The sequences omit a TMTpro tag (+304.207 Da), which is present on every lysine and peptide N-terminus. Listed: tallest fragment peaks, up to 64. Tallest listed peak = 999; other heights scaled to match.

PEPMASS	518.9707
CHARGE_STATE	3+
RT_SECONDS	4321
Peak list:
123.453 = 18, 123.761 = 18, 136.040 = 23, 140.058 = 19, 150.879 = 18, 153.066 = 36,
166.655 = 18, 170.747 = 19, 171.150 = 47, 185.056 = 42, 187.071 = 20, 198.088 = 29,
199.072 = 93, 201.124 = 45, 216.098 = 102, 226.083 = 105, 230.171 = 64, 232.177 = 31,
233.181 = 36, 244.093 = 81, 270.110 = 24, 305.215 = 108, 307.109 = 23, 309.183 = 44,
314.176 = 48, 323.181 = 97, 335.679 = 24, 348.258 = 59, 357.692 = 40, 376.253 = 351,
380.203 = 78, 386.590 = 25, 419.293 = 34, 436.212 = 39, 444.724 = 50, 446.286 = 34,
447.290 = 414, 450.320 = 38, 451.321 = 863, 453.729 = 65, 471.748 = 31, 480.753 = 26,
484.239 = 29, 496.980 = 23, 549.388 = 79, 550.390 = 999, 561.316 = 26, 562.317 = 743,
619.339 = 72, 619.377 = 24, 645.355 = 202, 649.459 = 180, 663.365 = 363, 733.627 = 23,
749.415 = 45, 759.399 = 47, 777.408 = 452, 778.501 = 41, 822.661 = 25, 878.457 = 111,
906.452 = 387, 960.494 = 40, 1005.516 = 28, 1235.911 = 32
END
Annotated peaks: 187.071 int AD; 198.088 int TN-H2O; 216.098 int TN; 226.083 int NE-H2O; 244.093 int NE; 305.215 whole tag; 348.258 a1; 376.253 b1; 419.293 a2; 447.290 b2; 451.321 y1; 550.390 y2; 562.317 b3; 645.355 b4-H2O; 649.459 y3; 663.365 b4; 749.415 a5; 759.399 b5-H2O; 777.408 b5; 778.501 y4; 878.457 a6; 906.452 b6; 1005.516 b7
Best hit: AADTNEVVK, 0.99
Formula: C55[13C]14H117N13[15N]4O22
Monoisotopic mass: 1553.8910 Da
Mass error: -0.5 ppm
Share of listed intensity explained: 78%
Bonds covered: 8 of 8
Protein: Inositol polyphosphate-5-phosphatase A (Inpp5a, Q7TNC9)
Neutral mass: 1553.890 Da

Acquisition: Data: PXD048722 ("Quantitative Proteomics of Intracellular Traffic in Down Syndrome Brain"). The sample was taken from Mus musculus. Cortex synaptic (Triton-insoluble) fraction; urea/thiourea extraction, barocycler trypsin digestion, TMTpro 16plex labelling, high-pH reversed-phase fractionation with concatenation; nanoLC C18 on Orbitrap Eclipse with FAIMS (CV -45/-60/-75), HCD MS2. Experimental condition: strain: Ts65Dn x B6C3F1 offspring; material: cerebral cortex synaptic fraction; extract: Triton-insoluble synaptic fraction. Digested with trypsin.